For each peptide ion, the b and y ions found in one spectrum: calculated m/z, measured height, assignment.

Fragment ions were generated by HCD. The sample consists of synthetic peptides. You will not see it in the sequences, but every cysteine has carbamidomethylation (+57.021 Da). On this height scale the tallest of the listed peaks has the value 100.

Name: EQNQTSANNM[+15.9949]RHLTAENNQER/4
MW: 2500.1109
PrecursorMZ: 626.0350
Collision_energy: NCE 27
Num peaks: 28
175.119 5 y1
258.108 10 b2
273.635 2 y4(2+)
304.162 8 y2
330.657 3 y5(2+)
432.220 10 y3
481.220 1 y8(2+)
537.762 1 y9(2+)
543.590 1 y13(3+)
546.263 9 y4
581.604 5 y14(3+)
605.283 11 y15(3+)
606.292 3 y10(2+)
634.294 49 y16(3+)
660.306 11 y5
667.977 100 y17(3+)
710.663 28 y18(3+)
714.308 5 b12(2+)
748.677 95 y19(3+)
789.349 15 y6
791.363 2 y20(3+)
814.882 2 y13(2+)
860.386 8 y7
871.903 2 y14(2+)
907.422 3 y15(2+)
950.938 6 y16(2+)
961.433 11 y8
1001.461 6 y17(2+)

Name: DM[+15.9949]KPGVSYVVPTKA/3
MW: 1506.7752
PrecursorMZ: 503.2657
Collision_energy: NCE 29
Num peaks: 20
208.629 10 y4(2+)
218.150 18 y2
258.163 6 y5(2+)
263.070 6 b2
319.198 6 y3
366.173 3 b7(2+)
389.229 1 y7(2+)
391.165 1 b3
416.250 100 y4
447.705 11 b8(2+)
497.239 5 b9(2+)
515.319 43 y5
559.316 2 y11(2+)
614.387 17 y6
623.364 5 y12(2+)
644.307 8 b6
731.339 9 b7
864.483 3 y8
894.403 21 b8
993.471 12 b9

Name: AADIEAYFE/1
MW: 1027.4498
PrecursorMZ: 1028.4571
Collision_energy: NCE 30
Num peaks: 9
143.081 13 b2
148.060 4 y1
258.108 100 b3
295.129 44 y2
371.193 33 b4
458.192 41 y3
500.235 70 b5
571.272 55 b6
734.336 13 b7

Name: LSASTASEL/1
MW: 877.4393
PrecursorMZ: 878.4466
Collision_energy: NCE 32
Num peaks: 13
132.102 11 y1
201.123 100 b2
261.145 35 y2
272.160 84 b3
348.177 68 y3
359.193 68 b4
419.214 19 y4
460.240 49 b5
520.261 32 y5
531.277 54 b6
607.293 11 y6
618.309 27 b7
747.352 24 b8

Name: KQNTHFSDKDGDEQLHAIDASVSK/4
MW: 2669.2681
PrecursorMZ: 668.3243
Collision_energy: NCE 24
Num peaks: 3
627.622 50 b16(3+)
651.301 50 b17(3+)
848.065 100 y23(3+)

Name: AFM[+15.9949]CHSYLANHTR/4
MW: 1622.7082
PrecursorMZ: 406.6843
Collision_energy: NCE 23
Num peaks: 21
175.119 2 y1
207.116 7 y3(2+)
219.113 10 b2
264.138 5 y4(2+)
276.167 8 y2
299.656 7 y5(2+)
356.198 12 y6(2+)
366.853 5 y9(3+)
413.226 9 y3
420.196 15 y10(3+)
437.730 3 y7(2+)
469.208 100 y11(3+)
481.246 10 y8(2+)
513.712 1 b8(2+)
518.231 67 y12(3+)
527.268 14 y4
549.776 12 y9(2+)
598.306 16 y5
629.791 11 y10(2+)
703.309 3 y11(2+)
711.390 6 y6

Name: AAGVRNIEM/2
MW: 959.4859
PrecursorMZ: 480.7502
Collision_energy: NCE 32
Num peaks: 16
143.081 38 b2
150.058 68 y1
200.103 9 b3
279.101 4 y2
285.161 2 b6(2+)
299.171 1 b4
341.703 1 b7(2+)
406.225 1 b8(2+)
455.272 6 b5
569.315 46 b6
662.329 21 y5
682.399 54 b7
761.397 8 y6
811.442 74 b8
818.419 100 y7
889.456 17 y8

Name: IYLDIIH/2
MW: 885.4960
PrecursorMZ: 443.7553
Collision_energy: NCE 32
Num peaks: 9
156.077 100 y1
269.161 36 y2
277.155 19 b2
382.245 7 y3
497.272 15 y4
505.266 13 b4
610.356 33 y5
618.350 3 b5
773.419 16 y6

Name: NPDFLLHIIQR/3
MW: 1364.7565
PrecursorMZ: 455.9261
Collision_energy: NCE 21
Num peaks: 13
212.103 6 b2
265.176 2 y4(2+)
303.178 5 y2
333.706 20 y5(2+)
390.248 100 y6(2+)
416.262 14 y3
419.216 6 b7(2+)
446.790 19 y7(2+)
520.324 20 y8(2+)
529.346 16 y4
577.838 36 y9(2+)
626.364 23 y10(2+)
666.405 3 y5

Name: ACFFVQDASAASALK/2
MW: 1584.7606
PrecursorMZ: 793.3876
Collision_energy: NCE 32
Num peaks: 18
147.113 23 y1
232.075 100 b2
260.197 16 y2
331.234 15 y3
379.143 73 b3
418.266 45 y4
489.303 16 y5
526.212 20 b4
560.340 12 y6
625.280 7 b5
647.372 22 y7
718.409 28 y8
833.436 52 y9
961.495 78 y10
1060.563 66 y11
1097.472 2 b10
1207.632 35 y12
1354.700 25 y13

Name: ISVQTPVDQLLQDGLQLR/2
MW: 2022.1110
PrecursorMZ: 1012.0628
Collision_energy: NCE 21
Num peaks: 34
175.119 20 y1
201.123 2 b2
288.203 15 y2
300.192 2 b3
416.262 19 y3
428.250 26 b4
529.298 45 b5
586.367 23 y5
626.351 2 b6
701.394 24 y6
725.419 8 b7
747.917 28 y13(2+)
798.441 19 y14(2+)
829.453 30 y7
840.446 10 b8
862.471 23 y15(2+)
912.005 19 y16(2+)
942.537 23 y8
955.521 5 y17(2+)
968.505 6 b9
1055.621 14 y9
1081.589 13 b10
1183.679 13 y10
1194.673 10 b11
1298.706 14 y11
1322.731 12 b12
1397.775 2 y12
1437.758 9 b13
1494.828 100 y13
1595.875 23 y14
1607.864 6 b15
1723.934 3 y15
1735.922 5 b16
1849.007 5 b17

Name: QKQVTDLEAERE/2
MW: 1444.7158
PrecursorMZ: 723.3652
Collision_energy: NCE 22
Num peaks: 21
148.060 3 y1
257.161 29 b2
304.162 18 y2
385.219 43 b3
433.204 9 y3
484.288 24 b4
504.241 35 y4
585.336 5 b5
595.288 6 y10(2+)
633.284 30 y5
649.839 34 b11(2+)
659.336 35 y11(2+)
700.362 22 b6
746.368 58 y6
813.446 5 b7
861.395 32 y7
942.489 9 b8
962.443 85 y8
1061.511 56 y9
1142.569 5 b10
1189.570 100 y10

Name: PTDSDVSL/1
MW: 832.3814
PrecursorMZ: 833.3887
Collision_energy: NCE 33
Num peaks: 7
199.108 15 b2
219.134 4 y2
314.135 29 b3
401.167 18 b4
516.194 100 b5
615.262 16 b6
702.294 8 b7

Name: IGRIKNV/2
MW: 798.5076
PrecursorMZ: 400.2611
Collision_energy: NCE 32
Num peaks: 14
118.086 20 y1
171.113 4 b2
232.129 14 y2
284.700 11 b5(2+)
327.214 34 b3
341.722 67 b6(2+)
343.719 5 y6(2+)
360.224 5 y3
440.298 8 b4
473.308 2 y4
568.393 100 b5
629.409 5 y5
682.436 24 b6
686.431 80 y6